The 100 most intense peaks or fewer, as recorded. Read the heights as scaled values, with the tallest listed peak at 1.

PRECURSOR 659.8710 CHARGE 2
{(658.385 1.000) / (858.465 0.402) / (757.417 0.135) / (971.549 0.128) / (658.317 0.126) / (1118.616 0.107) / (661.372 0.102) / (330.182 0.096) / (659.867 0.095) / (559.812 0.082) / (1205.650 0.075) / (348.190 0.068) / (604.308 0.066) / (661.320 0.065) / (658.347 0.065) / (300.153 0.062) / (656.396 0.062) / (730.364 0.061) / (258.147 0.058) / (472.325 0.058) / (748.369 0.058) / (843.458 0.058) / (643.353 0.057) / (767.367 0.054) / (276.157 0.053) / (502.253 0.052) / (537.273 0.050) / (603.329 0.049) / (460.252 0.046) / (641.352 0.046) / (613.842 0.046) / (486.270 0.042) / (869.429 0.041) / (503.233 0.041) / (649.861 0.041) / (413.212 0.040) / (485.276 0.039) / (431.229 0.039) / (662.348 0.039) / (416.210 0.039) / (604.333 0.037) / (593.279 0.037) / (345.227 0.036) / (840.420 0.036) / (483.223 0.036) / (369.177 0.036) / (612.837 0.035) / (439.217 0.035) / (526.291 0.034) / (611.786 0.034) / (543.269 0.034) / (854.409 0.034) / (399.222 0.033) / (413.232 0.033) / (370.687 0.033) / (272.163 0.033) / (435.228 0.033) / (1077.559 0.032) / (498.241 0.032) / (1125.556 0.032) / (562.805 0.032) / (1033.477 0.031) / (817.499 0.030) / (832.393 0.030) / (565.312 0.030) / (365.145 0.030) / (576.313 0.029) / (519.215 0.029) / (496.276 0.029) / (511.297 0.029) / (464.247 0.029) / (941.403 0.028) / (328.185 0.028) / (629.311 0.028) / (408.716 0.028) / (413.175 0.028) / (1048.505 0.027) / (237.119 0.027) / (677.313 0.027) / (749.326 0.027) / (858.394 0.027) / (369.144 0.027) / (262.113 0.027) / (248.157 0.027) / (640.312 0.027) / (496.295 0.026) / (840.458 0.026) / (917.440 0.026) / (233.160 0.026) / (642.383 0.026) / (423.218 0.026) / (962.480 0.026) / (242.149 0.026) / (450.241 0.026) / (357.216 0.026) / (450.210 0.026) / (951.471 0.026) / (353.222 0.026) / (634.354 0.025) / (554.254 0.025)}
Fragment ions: 258.147 y2-H2O, 276.157 y2, 330.182 b3-H2O, 348.190 b3, 502.253 y4, 559.812 y9 2+, 603.329 y10 2+, 659.867 p 2+, 757.417 y6, 840.458 y7-H2O, 858.465 y7, 971.549 y8, 1118.616 y9, 1205.650 y10
Possible sequences:
1. LSFLTVRPEEK - confident, 99%
PTMs: none | Precursor error: -1.4 ppm | Explained intensity: 25% | Cleavages seen: 7 of 10 | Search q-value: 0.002 | Observed mass: 1317.727 Da | Order not fixed by the main ion series: V6-R7, P8-E9, E10-K11

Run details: The sample is from Arabidopsis thaliana. Proteins were subjected to digestion with trypsin. Spectra were acquired on maXis.